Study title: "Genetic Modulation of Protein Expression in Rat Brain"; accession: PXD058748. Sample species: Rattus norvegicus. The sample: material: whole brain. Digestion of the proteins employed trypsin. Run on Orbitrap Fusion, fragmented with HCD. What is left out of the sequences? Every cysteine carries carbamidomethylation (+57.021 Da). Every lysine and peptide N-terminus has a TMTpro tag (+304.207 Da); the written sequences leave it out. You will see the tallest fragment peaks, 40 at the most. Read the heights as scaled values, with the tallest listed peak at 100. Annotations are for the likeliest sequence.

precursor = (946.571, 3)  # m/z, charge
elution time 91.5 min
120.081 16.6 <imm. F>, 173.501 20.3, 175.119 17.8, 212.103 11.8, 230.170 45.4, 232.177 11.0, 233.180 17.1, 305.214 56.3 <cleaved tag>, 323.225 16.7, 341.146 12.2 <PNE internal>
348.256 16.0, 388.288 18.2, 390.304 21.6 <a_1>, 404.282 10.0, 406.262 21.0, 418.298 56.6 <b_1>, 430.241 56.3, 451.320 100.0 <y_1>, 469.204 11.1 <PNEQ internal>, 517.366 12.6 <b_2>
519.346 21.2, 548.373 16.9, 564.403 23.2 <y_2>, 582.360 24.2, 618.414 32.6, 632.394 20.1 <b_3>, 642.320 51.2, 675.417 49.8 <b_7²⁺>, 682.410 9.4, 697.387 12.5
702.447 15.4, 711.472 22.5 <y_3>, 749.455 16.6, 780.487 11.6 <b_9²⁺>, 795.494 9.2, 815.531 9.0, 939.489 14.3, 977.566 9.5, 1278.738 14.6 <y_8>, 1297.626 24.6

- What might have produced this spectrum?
  LVDIKGDPIPNEQVFIK
Match confidence: 0.99

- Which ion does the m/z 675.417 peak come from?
  Peak at m/z 675.417, assigned b_7²⁺: the first 7 residues (LVDIKGD), charge 2+.